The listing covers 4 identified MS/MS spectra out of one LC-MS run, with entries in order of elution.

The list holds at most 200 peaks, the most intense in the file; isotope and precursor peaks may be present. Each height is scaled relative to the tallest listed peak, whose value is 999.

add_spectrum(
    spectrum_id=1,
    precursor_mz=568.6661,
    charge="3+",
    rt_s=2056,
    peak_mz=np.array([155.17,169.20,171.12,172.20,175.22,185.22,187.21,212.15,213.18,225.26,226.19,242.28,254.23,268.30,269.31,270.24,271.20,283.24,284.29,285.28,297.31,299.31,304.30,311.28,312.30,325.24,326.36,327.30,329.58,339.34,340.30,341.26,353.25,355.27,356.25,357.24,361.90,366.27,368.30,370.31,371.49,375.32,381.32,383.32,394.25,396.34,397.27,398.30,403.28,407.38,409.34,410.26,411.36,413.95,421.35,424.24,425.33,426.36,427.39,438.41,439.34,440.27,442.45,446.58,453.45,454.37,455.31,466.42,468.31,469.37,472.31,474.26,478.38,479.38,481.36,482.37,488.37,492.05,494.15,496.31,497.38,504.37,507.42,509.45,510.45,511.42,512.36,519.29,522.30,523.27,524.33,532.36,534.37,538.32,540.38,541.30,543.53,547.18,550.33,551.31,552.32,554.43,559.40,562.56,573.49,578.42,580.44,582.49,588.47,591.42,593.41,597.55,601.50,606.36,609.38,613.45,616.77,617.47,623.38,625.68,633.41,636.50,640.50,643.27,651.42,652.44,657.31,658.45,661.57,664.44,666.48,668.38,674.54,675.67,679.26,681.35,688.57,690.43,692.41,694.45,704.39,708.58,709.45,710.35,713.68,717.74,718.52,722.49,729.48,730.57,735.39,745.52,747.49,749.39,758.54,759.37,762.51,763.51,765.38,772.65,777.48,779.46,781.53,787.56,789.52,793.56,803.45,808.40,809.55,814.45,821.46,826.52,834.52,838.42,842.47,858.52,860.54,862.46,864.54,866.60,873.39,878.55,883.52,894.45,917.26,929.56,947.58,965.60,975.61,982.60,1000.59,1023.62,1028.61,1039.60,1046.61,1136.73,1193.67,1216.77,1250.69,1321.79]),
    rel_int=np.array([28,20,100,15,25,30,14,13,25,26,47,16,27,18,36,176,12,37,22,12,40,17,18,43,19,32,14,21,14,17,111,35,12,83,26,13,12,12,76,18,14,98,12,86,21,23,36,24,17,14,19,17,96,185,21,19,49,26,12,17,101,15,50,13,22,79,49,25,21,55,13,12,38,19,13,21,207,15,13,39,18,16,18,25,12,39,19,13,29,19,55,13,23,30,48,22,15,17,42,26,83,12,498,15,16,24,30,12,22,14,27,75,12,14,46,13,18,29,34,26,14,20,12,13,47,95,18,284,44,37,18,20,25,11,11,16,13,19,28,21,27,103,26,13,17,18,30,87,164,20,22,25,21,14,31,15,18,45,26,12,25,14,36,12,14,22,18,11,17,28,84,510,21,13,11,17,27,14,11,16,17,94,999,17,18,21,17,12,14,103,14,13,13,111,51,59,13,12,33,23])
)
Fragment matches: 175.22 = y1; 375.32 = y3; 488.37 = y4; 559.40 = y5; 658.45 = y6; 729.48 = y7; 826.52 = y8; 413.95 = y8(2+); 883.52 = y9; 442.45 = y9(2+); 982.60 = y10; 1039.60 = y11; 1136.73 = y12; 1250.69 = y14; 1321.79 = y15; 171.12 = b2; 270.24 = b3; 383.32 = b4; 454.37 = b5; 511.42 = b6; 722.49 = b9; 821.46 = b10; 411.36 = b10(2+); 878.55 = b11; 1046.61 = b13; 652.44 = y15-H2O(2+); 860.54 = b11-H2O; 355.27 = a4; 730.57 = y7 13C
Interpretation: AVVIAGGPGVGPAVAIAER (99%)

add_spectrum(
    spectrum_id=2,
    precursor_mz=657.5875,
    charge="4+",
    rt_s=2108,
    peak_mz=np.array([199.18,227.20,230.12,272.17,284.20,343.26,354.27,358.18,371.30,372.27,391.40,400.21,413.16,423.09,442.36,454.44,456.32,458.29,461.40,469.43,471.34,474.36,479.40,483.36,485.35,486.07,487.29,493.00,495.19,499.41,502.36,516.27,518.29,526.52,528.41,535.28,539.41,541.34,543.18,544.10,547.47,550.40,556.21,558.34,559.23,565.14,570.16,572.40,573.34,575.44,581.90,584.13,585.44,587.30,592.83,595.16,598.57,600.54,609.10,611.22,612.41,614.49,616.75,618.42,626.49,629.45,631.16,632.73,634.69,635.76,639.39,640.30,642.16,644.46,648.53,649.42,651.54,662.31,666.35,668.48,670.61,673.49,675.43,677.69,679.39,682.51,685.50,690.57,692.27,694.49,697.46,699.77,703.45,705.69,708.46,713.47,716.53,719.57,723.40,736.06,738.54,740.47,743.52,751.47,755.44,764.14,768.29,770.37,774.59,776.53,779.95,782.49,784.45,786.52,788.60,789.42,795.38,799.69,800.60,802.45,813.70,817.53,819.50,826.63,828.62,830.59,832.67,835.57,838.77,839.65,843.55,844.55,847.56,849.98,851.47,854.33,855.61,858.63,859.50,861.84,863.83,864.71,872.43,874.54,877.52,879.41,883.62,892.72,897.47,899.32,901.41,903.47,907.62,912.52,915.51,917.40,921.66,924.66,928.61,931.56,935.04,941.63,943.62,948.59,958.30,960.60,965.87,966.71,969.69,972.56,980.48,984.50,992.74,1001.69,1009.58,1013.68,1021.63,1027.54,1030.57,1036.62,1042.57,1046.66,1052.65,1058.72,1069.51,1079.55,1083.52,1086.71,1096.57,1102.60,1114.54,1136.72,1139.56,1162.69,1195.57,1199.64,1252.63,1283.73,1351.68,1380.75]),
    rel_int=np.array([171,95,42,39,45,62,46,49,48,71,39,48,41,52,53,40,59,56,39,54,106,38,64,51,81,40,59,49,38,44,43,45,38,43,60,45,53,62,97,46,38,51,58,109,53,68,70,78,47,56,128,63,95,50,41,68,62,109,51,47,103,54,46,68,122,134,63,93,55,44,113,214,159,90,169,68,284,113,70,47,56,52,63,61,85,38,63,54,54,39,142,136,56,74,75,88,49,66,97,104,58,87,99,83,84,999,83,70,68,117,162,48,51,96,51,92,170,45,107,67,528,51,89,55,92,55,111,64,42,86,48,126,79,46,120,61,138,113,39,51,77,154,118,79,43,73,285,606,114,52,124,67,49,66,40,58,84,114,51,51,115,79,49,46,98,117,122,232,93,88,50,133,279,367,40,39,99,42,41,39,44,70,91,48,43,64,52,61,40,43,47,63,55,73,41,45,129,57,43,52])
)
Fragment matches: 703.45 = y5; 1136.72 = y9; 1283.73 = y10; 764.14 = y13(2+); 813.70 = y14(2+); 892.72 = y16(2+); 1001.69 = y18(2+); 227.20 = b2; 284.20 = b3; 456.32 = b5; 626.49 = b7; 697.46 = b8; 844.55 = b9; 901.41 = b10; 679.39 = b8-H2O; 984.50 = b11-H2O; 199.18 = a2; 883.62 = y16-H2O(2+) or b10-H2O
Interpretation: LLGGDGLAM[+15.9949]GTVGADFGGYREWLKK (99%)

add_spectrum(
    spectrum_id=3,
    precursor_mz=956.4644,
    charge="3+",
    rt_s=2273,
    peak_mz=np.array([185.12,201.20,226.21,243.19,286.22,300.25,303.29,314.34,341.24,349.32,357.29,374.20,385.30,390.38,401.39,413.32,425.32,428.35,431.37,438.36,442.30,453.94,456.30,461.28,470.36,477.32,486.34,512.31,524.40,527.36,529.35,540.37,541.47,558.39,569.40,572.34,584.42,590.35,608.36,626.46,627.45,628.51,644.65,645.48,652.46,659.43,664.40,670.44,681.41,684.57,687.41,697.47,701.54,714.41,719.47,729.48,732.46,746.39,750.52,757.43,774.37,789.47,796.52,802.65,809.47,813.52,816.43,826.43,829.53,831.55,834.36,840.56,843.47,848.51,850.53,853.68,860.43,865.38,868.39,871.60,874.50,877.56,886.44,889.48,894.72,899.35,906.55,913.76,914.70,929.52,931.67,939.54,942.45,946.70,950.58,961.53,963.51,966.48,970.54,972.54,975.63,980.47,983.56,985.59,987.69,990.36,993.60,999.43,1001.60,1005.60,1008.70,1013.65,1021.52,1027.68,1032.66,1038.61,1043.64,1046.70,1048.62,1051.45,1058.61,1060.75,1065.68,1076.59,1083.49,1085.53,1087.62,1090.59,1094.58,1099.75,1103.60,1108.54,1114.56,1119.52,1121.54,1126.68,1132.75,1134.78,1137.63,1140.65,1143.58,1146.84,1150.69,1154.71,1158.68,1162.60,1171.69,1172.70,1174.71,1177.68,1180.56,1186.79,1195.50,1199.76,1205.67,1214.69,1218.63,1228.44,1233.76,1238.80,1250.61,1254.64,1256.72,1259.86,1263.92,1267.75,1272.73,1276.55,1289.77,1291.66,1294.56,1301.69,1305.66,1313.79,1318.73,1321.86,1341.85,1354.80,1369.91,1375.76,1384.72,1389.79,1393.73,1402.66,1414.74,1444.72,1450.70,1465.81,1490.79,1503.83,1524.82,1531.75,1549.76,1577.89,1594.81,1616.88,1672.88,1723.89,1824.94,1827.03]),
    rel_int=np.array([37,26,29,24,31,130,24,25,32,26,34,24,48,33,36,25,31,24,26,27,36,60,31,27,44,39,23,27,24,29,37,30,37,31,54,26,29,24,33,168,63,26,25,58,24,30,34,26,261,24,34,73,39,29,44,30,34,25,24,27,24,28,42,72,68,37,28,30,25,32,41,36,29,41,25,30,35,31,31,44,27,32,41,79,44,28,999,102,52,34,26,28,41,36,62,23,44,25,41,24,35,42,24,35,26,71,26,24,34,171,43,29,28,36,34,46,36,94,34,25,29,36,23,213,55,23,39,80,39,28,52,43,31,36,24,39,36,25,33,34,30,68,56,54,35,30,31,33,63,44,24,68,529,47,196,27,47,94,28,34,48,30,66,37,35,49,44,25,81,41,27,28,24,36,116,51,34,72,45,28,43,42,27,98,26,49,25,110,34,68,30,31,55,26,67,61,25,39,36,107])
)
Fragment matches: 303.29 = y2; 527.36 = y4; 584.42 = y5; 681.41 = y6; 809.47 = y7; 906.55 = y8; 1005.60 = y9; 1076.59 = y10; 1205.67 = y11; 1318.73 = y12; 1465.81 = y13; 1594.81 = y14; 1723.89 = y15; 1824.94 = y16; 1228.44 = y22(2+); 185.12 = b2; 300.25 = b3; 413.32 = b4; 470.36 = b5; 569.40 = b6; 813.52 = b8; 942.45 = b9; 1043.64 = b10; 1402.66 = b13; 1549.76 = b14
Interpretation: LADLGVDEETTEEFLEAVPQPGHSQR (99%)

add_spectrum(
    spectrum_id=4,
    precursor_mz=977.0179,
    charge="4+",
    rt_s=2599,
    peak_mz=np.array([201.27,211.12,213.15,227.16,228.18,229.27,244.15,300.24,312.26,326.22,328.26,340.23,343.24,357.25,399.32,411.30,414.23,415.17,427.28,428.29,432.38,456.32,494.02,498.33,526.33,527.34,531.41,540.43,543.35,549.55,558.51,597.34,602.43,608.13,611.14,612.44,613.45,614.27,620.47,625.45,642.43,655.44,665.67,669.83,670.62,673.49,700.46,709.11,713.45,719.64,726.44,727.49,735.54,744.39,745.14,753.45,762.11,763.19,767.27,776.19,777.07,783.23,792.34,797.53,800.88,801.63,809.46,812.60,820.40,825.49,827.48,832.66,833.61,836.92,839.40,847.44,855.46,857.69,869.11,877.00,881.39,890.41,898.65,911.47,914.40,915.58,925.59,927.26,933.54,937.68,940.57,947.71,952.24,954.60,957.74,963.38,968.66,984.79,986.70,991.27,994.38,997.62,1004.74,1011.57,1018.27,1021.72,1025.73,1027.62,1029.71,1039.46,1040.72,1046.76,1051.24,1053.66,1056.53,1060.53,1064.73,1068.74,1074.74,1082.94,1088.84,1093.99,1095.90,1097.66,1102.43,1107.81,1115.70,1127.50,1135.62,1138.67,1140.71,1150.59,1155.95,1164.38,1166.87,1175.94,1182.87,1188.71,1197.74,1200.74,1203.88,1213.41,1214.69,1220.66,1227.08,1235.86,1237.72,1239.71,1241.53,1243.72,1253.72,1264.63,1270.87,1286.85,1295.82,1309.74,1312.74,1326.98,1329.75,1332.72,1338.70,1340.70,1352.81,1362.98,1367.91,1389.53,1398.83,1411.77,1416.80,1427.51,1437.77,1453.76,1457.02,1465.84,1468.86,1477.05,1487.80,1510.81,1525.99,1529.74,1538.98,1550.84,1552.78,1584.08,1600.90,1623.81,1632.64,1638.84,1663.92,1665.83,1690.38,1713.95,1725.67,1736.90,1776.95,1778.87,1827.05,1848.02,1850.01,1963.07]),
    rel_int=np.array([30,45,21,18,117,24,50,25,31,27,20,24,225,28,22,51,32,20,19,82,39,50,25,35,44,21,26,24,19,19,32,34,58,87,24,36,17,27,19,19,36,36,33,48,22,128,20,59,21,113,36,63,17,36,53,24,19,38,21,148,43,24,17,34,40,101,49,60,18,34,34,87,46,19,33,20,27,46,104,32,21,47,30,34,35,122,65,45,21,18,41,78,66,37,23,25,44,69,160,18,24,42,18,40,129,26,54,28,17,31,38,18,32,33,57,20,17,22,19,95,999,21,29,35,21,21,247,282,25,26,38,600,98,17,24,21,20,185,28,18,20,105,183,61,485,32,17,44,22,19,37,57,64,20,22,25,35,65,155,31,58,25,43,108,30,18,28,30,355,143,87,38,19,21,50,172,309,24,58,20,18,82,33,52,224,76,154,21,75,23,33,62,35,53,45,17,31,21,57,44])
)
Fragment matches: 432.38 = y4; 531.41 = y5; 602.43 = y6; 673.49 = y7; 801.63 = y8; 915.58 = y9; 986.70 = y10; 1115.70 = y11; 1214.69 = y12; 608.13 = y12(2+); 1329.75 = y13; 1416.80 = y14; 1487.80 = y15; 1600.90 = y16; 1713.95 = y17; 1827.05 = y18; 1155.95 = y22(2+); 1213.41 = y23(2+); 1270.87 = y24(2+); 1362.98 = y26(2+); 1427.51 = y27(2+); 1477.05 = y28(2+); 1018.27 = y29(3+); 1632.64 = y31(2+); 1088.84 = y31(3+); 1150.59 = y33(3+); 1188.71 = y34(3+); 1227.08 = y35(3+); 228.18 = b2; 343.24 = b3; 456.32 = b4; 642.43 = b6; 655.44 = y7-H2O; 968.66 = y10-H2O; 1097.66 = y11-H2O; 1197.74 = y12-NH3; 1312.74 = y13-NH3; 1398.83 = y14-H2O; 211.12 = b2-NH3; 326.22 = b3-NH3; 428.29 = a4; 1082.94 = y31-H2O(3+) or y31-NH3(3+)
Interpretation: VQDIADPDVVEAIDDRDIVLILASDVEANKAAVSAVR (99%)

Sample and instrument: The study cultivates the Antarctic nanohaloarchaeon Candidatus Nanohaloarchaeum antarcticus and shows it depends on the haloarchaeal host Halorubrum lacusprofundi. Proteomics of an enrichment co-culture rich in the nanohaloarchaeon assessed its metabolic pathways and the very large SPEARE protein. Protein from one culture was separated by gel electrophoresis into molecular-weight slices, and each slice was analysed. The proteins underwent trypsin digestion. Instrument: Orbitrap Fusion Lumos. The fragment scans are low resolution (about ±0.5 m/z).